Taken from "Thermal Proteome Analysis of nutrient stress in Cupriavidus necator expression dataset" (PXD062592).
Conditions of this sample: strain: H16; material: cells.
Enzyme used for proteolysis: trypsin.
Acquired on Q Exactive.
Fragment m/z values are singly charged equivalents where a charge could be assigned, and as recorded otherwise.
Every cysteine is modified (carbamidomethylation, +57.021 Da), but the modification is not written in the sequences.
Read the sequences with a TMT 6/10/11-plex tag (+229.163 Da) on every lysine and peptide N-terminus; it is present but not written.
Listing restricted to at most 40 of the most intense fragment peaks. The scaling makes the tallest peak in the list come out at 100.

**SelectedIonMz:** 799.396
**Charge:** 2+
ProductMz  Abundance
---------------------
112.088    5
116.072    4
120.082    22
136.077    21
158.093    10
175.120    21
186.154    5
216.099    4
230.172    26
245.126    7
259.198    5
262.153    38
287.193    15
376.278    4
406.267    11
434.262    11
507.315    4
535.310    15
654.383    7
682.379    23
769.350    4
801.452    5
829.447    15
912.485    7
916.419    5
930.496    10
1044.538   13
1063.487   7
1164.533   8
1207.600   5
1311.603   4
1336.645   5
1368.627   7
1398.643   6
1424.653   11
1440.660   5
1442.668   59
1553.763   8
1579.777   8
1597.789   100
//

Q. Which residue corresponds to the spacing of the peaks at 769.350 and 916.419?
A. The spacing comes out at 147.069. That corresponds to phenylalanine (F), residue mass 147.068.

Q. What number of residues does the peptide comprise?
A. 11 residues.

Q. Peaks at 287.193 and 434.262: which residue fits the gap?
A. The distance between the peaks is 147.069, which fits the residue mass of phenylalanine (F), 147.068.

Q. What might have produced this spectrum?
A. GFTFFTNYESR
Confidence: 99%

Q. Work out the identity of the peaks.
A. 112.088 = Imm-R-NH3; 120.082 = Imm-F; 136.077 = Imm-Y; 158.093 = y1-NH3; 175.120 = y1; 216.099 = internal TN; 230.172 = whole tag; 245.126 = y2-NH3; 259.198 = a1; 262.153 = y2; 287.193 = b1; 406.267 = a2; 434.262 = b2; 507.315 = a3; 535.310 = b3; 654.383 = a4; 682.379 = b4; 769.350 = y6; 801.452 = a5; 829.447 = b5; 912.485 = b6-H2O; 916.419 = y7; 930.496 = b6; 1044.538 = b7; 1063.487 = y8; 1164.533 = y9; 1207.600 = b8; 1311.603 = y10; 1336.645 = b9; 1597.789 = precursor

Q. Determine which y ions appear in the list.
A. y1, y2, y6, y7, y8, y9 and y10.

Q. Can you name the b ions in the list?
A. b1, b2, b3, b4, b5, b6, b7, b8 and b9.

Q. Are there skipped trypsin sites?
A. None present.